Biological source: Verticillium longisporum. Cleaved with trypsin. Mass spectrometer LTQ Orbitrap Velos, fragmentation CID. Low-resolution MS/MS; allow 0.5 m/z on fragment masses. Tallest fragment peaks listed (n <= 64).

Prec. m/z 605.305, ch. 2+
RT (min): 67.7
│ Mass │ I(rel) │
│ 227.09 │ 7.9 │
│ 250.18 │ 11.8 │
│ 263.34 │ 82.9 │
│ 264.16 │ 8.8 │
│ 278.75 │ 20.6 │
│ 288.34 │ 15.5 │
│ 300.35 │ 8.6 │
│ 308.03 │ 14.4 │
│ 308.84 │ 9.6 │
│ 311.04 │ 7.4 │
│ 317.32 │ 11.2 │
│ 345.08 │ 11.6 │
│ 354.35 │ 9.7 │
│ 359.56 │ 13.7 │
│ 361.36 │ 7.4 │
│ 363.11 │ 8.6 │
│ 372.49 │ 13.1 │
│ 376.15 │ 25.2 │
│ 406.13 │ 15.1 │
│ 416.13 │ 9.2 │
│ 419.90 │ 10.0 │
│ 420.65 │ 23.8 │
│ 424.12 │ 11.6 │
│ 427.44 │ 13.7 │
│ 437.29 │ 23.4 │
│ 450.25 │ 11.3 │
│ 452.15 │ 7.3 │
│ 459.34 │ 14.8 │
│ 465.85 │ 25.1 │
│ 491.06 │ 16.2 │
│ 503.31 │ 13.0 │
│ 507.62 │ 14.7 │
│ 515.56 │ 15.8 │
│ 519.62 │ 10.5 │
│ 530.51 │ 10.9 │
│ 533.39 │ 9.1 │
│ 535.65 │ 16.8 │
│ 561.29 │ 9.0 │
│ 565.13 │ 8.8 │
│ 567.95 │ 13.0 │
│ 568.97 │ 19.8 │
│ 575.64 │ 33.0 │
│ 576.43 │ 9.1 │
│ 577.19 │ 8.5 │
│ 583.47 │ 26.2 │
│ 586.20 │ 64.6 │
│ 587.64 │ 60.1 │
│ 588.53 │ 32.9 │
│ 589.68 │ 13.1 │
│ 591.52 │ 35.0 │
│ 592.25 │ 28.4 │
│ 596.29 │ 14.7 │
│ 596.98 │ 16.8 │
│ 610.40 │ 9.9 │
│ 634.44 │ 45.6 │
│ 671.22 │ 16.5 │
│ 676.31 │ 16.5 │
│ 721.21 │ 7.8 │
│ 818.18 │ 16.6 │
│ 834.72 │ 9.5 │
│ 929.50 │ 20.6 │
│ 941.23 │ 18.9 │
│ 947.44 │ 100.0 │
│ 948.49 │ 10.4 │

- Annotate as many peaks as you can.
  947.44: y(8)
634.44: b(5)
721.21: b(6)
376.15: y(3) or b(3)
929.50: y(8)-H2O or b(8)-H2O
596.29: prec-H2O++
948.49: y(8) 13C

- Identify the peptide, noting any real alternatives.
  FDLEESLLPF, probability 90%

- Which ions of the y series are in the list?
  y8.